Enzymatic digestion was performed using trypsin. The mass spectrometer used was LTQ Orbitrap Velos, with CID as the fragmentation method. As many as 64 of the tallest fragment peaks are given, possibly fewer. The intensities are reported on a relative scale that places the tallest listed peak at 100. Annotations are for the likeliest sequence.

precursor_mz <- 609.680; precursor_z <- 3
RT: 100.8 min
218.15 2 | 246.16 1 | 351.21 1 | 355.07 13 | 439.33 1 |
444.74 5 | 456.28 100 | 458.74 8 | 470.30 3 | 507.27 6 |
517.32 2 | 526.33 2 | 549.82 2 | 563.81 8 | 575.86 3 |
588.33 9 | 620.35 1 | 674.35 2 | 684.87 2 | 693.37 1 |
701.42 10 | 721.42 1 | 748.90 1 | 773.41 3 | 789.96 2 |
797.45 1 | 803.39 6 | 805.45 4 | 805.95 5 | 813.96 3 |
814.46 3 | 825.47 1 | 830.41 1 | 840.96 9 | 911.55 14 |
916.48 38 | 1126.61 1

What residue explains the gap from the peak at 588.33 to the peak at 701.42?
A difference of 113.09 is observed; it matches leucine or isoleucine (L/I), residue mass 113.08.

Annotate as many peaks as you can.
218.15  y2
588.33  y5
701.42  y6
351.21  y6²⁺
911.55  y8
456.28  y8²⁺
813.96  y14²⁺
803.39  b7
916.48  b8
458.74  b8²⁺
507.27  b9²⁺
1126.61  b10
563.81  b10²⁺
620.35  b11²⁺
684.87  b12²⁺
748.90  b13²⁺
805.45  b14²⁺
840.96  b15²⁺
470.30  int KDLL
814.46  y14²⁺ M+1

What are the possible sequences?
  ISN(deam)MKDLLPILEQIAK (90%)

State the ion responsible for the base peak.
m/z 456.28: y8²⁺, the last 8 residues (PILEQIAK), charge 2+.

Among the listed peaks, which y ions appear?
y2, y5, y6, y8 and y14.

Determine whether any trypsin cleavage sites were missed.
The sequence shows 1: after K5.